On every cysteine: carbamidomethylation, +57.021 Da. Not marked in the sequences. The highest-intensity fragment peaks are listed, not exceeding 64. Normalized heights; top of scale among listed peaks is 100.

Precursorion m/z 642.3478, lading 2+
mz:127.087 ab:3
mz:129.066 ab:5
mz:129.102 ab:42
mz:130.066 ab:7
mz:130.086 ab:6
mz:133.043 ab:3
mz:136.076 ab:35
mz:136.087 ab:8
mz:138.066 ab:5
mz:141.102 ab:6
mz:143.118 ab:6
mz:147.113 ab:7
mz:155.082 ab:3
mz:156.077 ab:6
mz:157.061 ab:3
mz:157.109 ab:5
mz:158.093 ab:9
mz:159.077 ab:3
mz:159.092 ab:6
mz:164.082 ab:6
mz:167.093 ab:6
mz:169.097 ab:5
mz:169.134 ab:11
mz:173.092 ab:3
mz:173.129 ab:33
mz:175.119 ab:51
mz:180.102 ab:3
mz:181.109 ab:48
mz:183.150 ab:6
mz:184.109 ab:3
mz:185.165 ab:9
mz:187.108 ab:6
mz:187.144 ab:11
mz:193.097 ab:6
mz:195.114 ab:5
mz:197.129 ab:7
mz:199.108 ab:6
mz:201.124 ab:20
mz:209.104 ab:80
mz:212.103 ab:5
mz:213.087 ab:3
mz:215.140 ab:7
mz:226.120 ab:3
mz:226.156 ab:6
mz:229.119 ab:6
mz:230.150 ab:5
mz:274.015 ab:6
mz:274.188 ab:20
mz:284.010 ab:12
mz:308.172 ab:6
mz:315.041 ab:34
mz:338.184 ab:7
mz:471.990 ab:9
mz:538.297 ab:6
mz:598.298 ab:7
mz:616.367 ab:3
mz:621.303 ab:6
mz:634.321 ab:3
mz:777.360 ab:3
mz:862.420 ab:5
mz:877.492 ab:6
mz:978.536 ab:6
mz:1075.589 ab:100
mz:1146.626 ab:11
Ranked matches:
  HAPTFQVQSIR (firm, 99%)
PTMs: none
Theoretical neutral mass: 1282.6782 Da
Mass error: +2.2 ppm
Matched intensity: 51%
Backbone bonds with an ion: 5 of 10
Measured neutral mass: 1282.681 Da
Cleavage: one end was not made by the enzyme
Ions assigned:
141.102 AP-CO internal
157.109 y1-H2O
158.093 y1-NH3
169.097 AP internal
173.129 SI-CO internal
175.119 y1
181.109 a2
199.108 PT internal
201.124 SI internal
209.104 b2
538.297 y9^2
877.492 y7
978.536 y8
1075.589 y9
1146.626 y10

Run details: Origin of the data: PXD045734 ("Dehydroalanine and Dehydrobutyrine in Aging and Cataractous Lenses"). The biological source of the sample is Homo sapiens. The peptides result from digestion with trypsin. Which instrument and fragmentation? Q Exactive and HCD.